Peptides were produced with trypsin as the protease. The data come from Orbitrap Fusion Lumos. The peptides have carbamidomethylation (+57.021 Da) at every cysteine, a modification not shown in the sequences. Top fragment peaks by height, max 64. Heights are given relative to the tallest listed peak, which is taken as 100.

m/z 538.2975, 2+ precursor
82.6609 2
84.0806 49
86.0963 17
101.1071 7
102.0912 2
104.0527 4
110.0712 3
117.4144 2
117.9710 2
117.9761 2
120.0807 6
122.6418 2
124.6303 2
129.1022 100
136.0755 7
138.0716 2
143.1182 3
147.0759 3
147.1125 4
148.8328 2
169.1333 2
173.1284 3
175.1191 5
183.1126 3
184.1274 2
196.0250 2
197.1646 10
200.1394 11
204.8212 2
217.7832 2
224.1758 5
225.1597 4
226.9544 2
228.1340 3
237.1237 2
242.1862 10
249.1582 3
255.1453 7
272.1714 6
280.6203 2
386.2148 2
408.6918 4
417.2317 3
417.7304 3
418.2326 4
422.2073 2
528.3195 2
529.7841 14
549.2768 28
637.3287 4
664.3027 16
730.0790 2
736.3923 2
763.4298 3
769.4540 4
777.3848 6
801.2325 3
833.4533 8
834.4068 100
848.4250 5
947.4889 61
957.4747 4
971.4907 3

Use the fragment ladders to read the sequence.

The 2+ precursor at m/z 538.2975 corresponds to a neutral mass of 1074.580 Da.

y ladder (C-terminus first), start = water + proton (19.018):
y1 175.1191: +156.1013 = R
y2 272.1714: +97.0523 = P
y3 386.2148: +114.0434 = N
y4 549.2768: +163.0620 = Y
y5 664.3027: +115.0259 = D
y6 777.3848: +113.0821 = L/I
y7 834.4068: +57.0220 = G
y8 947.4889: +113.0821 = L/I
Between the last y ion and the whole peptide (MH+): 128.10 = K

Matched to KLGLDYNPR, 1074.582 Da calc. The steps do not tell L from I, so the letters chosen there are not shown by the ladders.

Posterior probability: 0.99
Annotation:
84.0806	immonium K-NH3
86.0963	immonium L/I
101.1071	a1
136.0755	immonium Y
175.1191	y1
224.1758	b2-H2O
225.1597	b2-NH3
242.1862	b2
255.1453	y2-NH3
272.1714	y2
386.2148	y3
529.7841	precursor-NH3++
549.2768	y4
664.3027	y5
777.3848	y6
834.4068	y7
947.4889	y8